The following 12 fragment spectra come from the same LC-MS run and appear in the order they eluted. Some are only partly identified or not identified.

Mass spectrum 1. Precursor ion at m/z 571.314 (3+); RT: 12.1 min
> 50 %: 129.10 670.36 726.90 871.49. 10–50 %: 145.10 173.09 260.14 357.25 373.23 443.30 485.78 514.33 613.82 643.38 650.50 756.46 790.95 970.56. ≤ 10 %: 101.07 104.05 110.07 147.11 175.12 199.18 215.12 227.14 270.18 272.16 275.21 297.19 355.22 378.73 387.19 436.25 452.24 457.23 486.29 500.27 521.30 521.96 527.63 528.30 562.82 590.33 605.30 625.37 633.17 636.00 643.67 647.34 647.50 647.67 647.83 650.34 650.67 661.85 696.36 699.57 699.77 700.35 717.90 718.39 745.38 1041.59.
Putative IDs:
* MKIISGTAHRELAER, 0.90
Annotation:
ion	m/z
M immonium	104.05
H immonium	110.07
y1+	175.12
b2+	260.14
b3-H2O+	355.22
b3+	373.23
y14+++	527.63
y11-NH3++	605.30
y11++	613.82
y12-NH3++	661.85
y12++	670.36
y13-H2O++	717.90
y13-NH3++	718.39
y13++	726.90
y14++	790.95
Probable second peptide in the scan: TAVDLEAPAKK (2+, m/z 571.82): y1+ 147.11, b2+ 173.09, b3+ 272.16, y2+ 275.21, b4+ 387.19, y4+ 443.30, b5+ 500.27, y5+ 514.33, y6+ 643.38, b7+ 700.35, y7+ 756.46, y8+ 871.49, y9+ 970.56, y10+ 1041.59

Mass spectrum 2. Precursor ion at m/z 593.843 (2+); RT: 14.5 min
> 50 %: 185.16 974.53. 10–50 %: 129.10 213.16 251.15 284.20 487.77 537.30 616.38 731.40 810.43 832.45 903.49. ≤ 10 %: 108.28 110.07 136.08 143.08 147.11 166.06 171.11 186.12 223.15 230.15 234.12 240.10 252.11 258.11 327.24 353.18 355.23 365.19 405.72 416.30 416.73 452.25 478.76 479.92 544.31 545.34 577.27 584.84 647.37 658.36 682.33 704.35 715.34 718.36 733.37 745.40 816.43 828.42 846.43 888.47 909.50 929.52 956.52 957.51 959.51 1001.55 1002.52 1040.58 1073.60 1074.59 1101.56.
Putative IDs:
* LVAATDAERLK, 0.99
Annotation:
ion	m/z
y1-H2O+	129.10
internal AA	143.08
y1+	147.11
internal VA	171.11
a2+	185.16
b2+	213.16
b3+	284.20
a4+	327.24
b4+	355.23
y3+	416.30
y7++	416.73
y8++	452.25
y9-H2O++	478.76
y9++	487.77
y10++	537.30
y4+	545.34
precursor-H2O++	584.84
y5+	616.38
y6+	731.40
y7+	832.45
y8+	903.49
y9-H2O+	956.52
y9-NH3+	957.51
y9+	974.53
b10+	1040.58
y10+	1073.60
Probable second peptide in the scan: LHNPDYGKKPSEVVYGDVTKK (4+, m/z 594.31): b2+ 251.15, b3+ 365.19, b5+ 577.27, y6+ 647.37, y7+ 810.43, y8+ 909.50

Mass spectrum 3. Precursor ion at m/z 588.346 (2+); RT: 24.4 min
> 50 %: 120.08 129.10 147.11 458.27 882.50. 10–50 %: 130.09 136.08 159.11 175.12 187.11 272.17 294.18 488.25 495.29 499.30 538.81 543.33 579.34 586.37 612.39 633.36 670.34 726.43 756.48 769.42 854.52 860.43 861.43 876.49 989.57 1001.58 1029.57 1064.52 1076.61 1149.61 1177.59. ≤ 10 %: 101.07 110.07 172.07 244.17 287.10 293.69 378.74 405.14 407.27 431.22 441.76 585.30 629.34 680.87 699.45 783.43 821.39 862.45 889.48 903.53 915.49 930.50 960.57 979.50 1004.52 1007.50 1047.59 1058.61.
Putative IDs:
* VSLSRPELFK, 0.99
Annotation:
ion	m/z
F immonium	120.08
y1-H2O+	129.10
y1-NH3+	130.09
y1+	147.11
a2+	159.11
b2+	187.11
y2+	294.18
y3+	407.27
b8++	441.76
y8++	495.29
y9++	538.81
precursor-H2O++	579.34
y5+	633.36
b7+	769.42
y7+	876.49
b8+	882.50
y8+	989.57
a9+	1001.58
b9+	1029.57
y9-H2O+	1058.61
y9+	1076.61
Probable second peptide in the scan: VRFPESSGFGIKPVSR (3+, m/z 588.32): y1+ 175.12, y4+ 458.27, y5+ 586.37, b5+ 629.34, y6+ 699.45, y7+ 756.48, b8+ 860.43, y9+ 960.57, b9+ 1007.50, y10+ 1047.59, b10+ 1064.52, b11+ 1177.59

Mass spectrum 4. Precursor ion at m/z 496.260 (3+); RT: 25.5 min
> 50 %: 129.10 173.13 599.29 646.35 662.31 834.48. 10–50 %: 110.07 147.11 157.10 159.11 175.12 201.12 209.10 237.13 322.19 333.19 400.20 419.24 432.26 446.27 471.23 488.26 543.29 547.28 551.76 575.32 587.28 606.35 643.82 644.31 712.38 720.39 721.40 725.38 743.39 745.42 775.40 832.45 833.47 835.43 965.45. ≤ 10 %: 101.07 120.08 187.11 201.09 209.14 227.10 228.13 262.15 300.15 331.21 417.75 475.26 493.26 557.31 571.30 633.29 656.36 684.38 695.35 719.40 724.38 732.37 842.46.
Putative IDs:
* HVYAQIIDDTVGR, 0.99
Annotation:
ion	m/z
Q immonium	101.07
H immonium	110.07
y1+	175.12
a2+	209.14
b2+	237.13
b5++	300.15
y3+	331.21
b3+	400.20
y4+	432.26
b4+	471.23
y5+	547.28
a5+	571.30
b5+	599.29
y6-H2O+	644.31
y6+	662.31
a6+	684.38
b6-NH3+	695.35
b6+	712.38
y7+	775.40
Probable second peptide in the scan: SKTPEISVAELASR (3+, m/z 496.61): y2+ 262.15, y3+ 333.19, y4+ 446.27, y5+ 575.32, y6+ 646.35, b7+ 743.39, y7+ 745.42, y8+ 832.45, b8+ 842.46

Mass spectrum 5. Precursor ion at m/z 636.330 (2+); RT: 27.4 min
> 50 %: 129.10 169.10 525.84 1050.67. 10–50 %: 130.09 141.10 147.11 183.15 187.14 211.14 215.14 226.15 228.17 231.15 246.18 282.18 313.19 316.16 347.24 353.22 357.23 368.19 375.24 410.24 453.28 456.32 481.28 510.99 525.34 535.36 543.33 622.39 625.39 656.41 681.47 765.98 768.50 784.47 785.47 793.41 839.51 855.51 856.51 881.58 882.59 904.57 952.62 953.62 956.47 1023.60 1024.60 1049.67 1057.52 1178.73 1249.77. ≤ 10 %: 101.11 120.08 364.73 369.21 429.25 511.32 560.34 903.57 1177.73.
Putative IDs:
* TLTYDIYTGPK, 0.90
Annotation:
ion	m/z
K immonium	101.11
y1-H2O+	129.10
y1-NH3+	130.09
y1+	147.11
a2+	187.14
b2+	215.14
y2-H2O+	226.15
y7+	793.41
y8+	956.47
y9+	1057.52
Probable second peptide in the scan: KVFPAIAGAPALSPKPLVK (3+, m/z 635.40): b2+ 228.17, y2+ 246.18, b3+ 375.24, y4+ 456.32, b5+ 543.33, b6+ 656.41, y6+ 681.47, y7+ 768.50, b8+ 784.47, b9+ 855.51, y8+ 881.58, y9+ 952.62, b11+ 1023.60, y10+ 1049.67, y12+ 1177.73

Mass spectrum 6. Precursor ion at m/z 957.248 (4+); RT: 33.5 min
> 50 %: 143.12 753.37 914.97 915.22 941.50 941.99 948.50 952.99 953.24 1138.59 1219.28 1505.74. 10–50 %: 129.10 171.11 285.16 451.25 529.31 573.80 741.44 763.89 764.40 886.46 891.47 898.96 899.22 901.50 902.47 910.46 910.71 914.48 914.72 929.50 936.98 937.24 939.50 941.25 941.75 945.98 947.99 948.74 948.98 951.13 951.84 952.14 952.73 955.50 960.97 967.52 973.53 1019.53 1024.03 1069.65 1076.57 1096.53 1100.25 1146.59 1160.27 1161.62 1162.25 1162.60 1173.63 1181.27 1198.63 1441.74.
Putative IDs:
* GINGADAQEALDRVGITVNKNAIPFDTGSPM[Oxidation]KPSGIR, 0.90
Annotation:
ion	m/z
a2+	143.12
b2+	171.11
b3+	285.16
y8++	451.25
y5+	529.31
y11++	573.80
y14++	753.37
y8+	901.50
y35++++	914.72
y35++++ isotope	914.97
y35++++ 2nd isotope	915.22
y26+++	929.50
precursor-CH4SO++++	941.25
precursor-CH4SO++++ isotope	941.50
precursor-CH4SO++++ 2nd isotope	941.75
b19++	947.99
precursor-H2O++++	952.73
precursor-NH3++++	952.99
precursor-NH3++++ isotope	953.24
y30+++	1076.57
y31+++	1100.25
y32+++	1138.59
y11+	1146.59
y34+++	1181.27
y35+++	1219.28
y14-CH4SO+	1441.74
y14+	1505.74

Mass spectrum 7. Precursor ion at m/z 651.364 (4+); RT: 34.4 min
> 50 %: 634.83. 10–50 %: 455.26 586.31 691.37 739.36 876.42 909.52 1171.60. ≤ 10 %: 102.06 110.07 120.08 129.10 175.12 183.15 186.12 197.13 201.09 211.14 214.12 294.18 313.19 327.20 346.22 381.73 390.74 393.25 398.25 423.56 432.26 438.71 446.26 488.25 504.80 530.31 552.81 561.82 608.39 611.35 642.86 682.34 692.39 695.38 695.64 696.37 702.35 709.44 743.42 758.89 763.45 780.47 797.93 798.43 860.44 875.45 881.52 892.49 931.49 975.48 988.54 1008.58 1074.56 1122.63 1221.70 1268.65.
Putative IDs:
* QLRPLTAEVNVLPPVVHGSAMFAR, 0.99
Annotation:
ion	m/z
E immonium	102.06
H immonium	110.07
F immonium	120.08
y1+	175.12
internal PL-CO	183.15
internal VN-CO	186.12
internal PV	197.13
internal AE	201.09
internal PL	211.14
internal VN	214.12
internal PPV	294.18
internal VNV	313.19
internal NVL	327.20
b6-H2O++	346.22
b7-H2O++	381.73
b7++	390.74
internal PPVV	393.25
b3+	398.25
y12+++	423.56
y8++	438.71
b8-H2O++	446.26
b8++	455.26
y9++	488.25
b9++	504.80
internal PPVVH	530.31
b10-H2O++	552.81
b10++	561.82
y11++	586.31
b5+	608.39
b11++	611.35
y12++	634.83
y13++	691.37
b6+	709.44
y7+	739.36
b7-NH3+	763.45
b7+	780.47
y15++	797.93
y15++ isotope	798.43
y8+	876.42
a8+	881.52
b8-NH3+	892.49
b8+	909.52
y9+	975.48
b9+	1008.58
y10+	1074.56
b10+	1122.63
y11+	1171.60
b11+	1221.70
y12+	1268.65

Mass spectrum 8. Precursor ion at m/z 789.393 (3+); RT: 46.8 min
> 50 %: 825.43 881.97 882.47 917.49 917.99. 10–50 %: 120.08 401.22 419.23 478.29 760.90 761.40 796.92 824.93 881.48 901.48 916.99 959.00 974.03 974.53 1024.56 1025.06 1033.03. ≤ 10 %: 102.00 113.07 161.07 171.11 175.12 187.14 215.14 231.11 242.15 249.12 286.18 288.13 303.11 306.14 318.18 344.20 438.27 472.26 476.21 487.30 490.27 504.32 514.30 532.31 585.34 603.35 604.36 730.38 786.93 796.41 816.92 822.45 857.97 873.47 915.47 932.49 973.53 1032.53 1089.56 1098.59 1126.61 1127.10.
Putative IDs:
* GMNFDSAALELFIHRVSESSR, 0.90
Annotation:
ion	m/z
F immonium	120.08
a2+	161.07
y1+	175.12
b3+	303.11
y12++	730.38
y13++	786.93
y14++	822.45
y15++	857.97
y16++	901.48
y17++	959.00
y18++	1032.53
y18++ isotope	1033.03
y19++	1089.56

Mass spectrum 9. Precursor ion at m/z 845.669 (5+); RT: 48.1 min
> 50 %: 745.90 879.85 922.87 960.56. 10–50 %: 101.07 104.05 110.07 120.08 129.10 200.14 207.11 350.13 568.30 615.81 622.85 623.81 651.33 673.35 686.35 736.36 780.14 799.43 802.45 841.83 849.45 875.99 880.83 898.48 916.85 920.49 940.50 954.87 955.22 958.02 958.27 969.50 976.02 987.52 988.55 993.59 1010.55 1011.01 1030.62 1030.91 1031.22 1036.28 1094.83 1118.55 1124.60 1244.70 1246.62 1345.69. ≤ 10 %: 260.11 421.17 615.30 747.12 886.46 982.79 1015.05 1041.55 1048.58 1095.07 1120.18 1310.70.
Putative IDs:
* AKTGAEQISTMQVLENGQVVLIRLEGITPVKALPYETAR, 0.90
Annotation:
ion	m/z
Q immonium	101.07
M immonium	104.05
b2+	200.14
internal MQ	260.11
b12-NH3++	615.30
y11++	622.85
b12++	623.81
b13++	673.35
b7+	686.35
y6+	736.36
y20+++	747.12
y21+++	780.14
b8+	799.43
y23+++	841.83
y7+	849.45
y24+++	879.85
b9+	886.46
y8+	920.49
y25+++	922.87
y26+++	960.56
b10-H2O+	969.50
b10+	987.52
y27+++	993.59
y28+++	1036.28
y9+	1048.58
b11+	1118.55
y20++	1120.18
y11+	1244.70
b12+	1246.62
b13+	1345.69

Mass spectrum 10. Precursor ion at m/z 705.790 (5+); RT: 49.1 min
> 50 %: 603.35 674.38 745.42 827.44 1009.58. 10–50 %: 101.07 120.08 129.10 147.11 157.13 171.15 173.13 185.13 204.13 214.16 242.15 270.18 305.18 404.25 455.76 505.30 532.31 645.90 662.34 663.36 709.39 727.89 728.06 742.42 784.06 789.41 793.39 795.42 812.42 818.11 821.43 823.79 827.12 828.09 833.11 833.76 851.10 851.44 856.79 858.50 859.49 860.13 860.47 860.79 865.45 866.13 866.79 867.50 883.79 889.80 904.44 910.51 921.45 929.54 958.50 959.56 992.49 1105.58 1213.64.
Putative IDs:
* QLAELEQQKEREALKEQFGQLVALAAAQVTGK, 0.90
Annotation:
ion	m/z
a1+	101.07
F immonium	120.08
y1-H2O+	129.10
y1+	147.11
y2+	204.13
a2+	214.16
b2+	242.15
y3+	305.18
y4+	404.25
y5+	532.31
y6+	603.35
y7+	674.38
y8+	745.42
b20+++	795.42
b7+	812.42
b21+++	833.11
y9+	858.50
b22+++	866.13
b23+++	889.80
y10+	929.54
Probable second peptide in the scan: GLVKWSAPAVLAQMDTLWK (3+, m/z 705.39): b3+ 270.18, y6+ 793.39, b9+ 910.51, y7+ 921.45, y8+ 992.49, b10+ 1009.58

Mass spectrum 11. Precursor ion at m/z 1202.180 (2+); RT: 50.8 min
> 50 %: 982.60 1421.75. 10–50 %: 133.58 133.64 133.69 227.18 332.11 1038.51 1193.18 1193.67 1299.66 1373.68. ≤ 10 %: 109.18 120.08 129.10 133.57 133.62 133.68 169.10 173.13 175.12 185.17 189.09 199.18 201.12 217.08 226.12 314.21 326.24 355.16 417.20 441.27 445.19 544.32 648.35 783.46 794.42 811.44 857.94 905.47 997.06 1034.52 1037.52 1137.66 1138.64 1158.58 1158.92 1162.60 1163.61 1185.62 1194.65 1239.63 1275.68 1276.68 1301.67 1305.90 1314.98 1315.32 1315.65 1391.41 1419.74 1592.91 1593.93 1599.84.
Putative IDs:
* EANRLNIPWVLDPVAVGALSLR, 0.60
* none of these, 0.40
Annotation:
ion	m/z
internal LS-CO	173.13
y1+	175.12
internal LS	201.12
internal LSL	314.21
b7-NH3+	794.42
b7+	811.44
y10+	982.60
y21++	1137.66
precursor-H2O++	1193.18
precursor-NH3++	1193.67
b12+	1421.75
y15+	1592.91
b14-H2O+	1599.84

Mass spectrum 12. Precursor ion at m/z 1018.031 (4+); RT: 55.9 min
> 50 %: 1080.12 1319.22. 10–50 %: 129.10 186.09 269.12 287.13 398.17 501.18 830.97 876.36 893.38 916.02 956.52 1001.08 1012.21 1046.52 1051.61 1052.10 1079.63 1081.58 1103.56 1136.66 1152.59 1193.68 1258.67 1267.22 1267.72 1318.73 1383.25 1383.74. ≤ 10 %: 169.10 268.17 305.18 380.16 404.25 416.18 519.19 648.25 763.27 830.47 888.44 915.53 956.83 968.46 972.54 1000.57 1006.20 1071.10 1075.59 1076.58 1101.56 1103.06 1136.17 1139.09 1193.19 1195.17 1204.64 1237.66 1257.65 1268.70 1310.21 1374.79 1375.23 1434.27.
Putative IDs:
* RFPMEDWVGGRTSVMSVVGLVPAVLQGVNVDDLLEGAR, 0.60
* none of these, 0.40
Annotation:
ion	m/z
b6-NH3++	380.16
y8+	888.44
b17++	968.46
b19++	1046.52
y10+	1101.56
b20++	1103.06
b20++ isotope	1103.56
b21++	1152.59
y12+	1257.65
y26-H2O++	1310.21
y26++	1319.22
Probable second peptide in the scan: GGATECFNLGTGLGLSVREILETAEKVTGK (3+, m/z 1017.53): b3+ 186.09, b4+ 287.13, y3+ 305.18, y4+ 404.25, b5+ 416.18, b6+ 519.19

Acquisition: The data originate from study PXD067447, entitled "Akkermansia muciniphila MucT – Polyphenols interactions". Derived from Akkermansia muciniphila ATCC BAA-835. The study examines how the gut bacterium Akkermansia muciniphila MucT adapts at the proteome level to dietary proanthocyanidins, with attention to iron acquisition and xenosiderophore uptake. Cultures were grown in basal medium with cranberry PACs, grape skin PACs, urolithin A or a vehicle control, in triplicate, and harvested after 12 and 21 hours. Experimental condition: strain: MucT (ATCC BAA-835); material: cells; medium: basal medium; treatment: vehicle control; time: 12 h. The digesting enzyme was trypsin. Tandem mass spectra were obtained on Orbitrap Exploris 480 by means of HCD fragmentation.